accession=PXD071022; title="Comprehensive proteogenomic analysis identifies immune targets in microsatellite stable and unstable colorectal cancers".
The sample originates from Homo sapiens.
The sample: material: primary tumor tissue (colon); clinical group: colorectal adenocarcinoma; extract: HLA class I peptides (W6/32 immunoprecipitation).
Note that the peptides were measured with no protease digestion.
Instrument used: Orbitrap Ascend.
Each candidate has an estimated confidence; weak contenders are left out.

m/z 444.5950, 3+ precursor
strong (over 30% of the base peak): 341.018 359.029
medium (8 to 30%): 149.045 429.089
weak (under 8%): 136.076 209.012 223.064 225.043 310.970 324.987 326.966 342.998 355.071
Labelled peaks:
Imm-Y	136.076
ID: KKKDPNKPLTY
Assignment confidence: 60%
Lower-ranked matches: something else [40%]